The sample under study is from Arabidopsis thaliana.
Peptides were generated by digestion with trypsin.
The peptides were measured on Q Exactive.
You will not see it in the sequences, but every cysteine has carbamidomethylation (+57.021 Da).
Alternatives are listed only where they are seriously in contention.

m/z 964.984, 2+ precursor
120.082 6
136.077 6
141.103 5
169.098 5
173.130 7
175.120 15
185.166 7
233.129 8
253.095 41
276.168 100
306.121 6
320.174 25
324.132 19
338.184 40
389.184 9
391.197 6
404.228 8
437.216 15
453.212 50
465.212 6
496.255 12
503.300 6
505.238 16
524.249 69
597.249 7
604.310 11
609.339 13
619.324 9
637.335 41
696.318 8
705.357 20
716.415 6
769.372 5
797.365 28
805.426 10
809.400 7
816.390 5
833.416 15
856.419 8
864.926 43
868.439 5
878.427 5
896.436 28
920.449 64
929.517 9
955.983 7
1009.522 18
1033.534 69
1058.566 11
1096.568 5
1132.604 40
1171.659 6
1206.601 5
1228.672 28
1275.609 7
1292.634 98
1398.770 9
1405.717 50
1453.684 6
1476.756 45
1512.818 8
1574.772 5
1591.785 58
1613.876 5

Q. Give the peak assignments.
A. 175.120 y1 +R, 276.168 y2 +T, 391.197 y3 +D, 505.238 y4 +N, 604.310 y5 +V, 705.357 y6 +T, 833.416 y7 +Q, 920.449 y8 +S, 1033.534 y9 +L, 1132.604 y10 +V, 1292.634 y11 +C, 1405.717 y12 +L, 1476.756 y13 +A, 1591.785 y14 +D, 864.926 y15²⁺ +H, 338.184 b3 +SLH, 453.212 b4 +D, 524.249 b5 +A, 637.335 b6 +L, 797.365 b7 +C, 896.436 b8 +V, 1009.522 b9 +L, 816.390 y7-NH3, 1275.609 y11-NH3, 856.419 y15-NH3²⁺, 320.174 b3-H2O, 619.324 b6-H2O, 878.427 b8-H2O, 496.255 b9-H2O²⁺, 1206.601 b11-H2O, 173.130 a2, 609.339 a6, 769.372 a7, 868.439 a8, 955.983 precursor-H2O²⁺, 253.095 int. HD, 324.132 int. HDA, 437.216 int. LHDA

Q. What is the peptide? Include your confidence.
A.
1) SLHDALCVLSQTVNDTR, 99%

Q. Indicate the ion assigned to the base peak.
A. m/z 276.168: y2, the last 2 residues (TR), charge 1+.

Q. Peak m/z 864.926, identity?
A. m/z 864.926: y15²⁺, the last 15 residues (HDALCVLSQTVNDTR), charge 2+.

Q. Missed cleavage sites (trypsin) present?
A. No missed sites.

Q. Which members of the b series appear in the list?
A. b3, b4, b5, b6, b7, b8 and b9.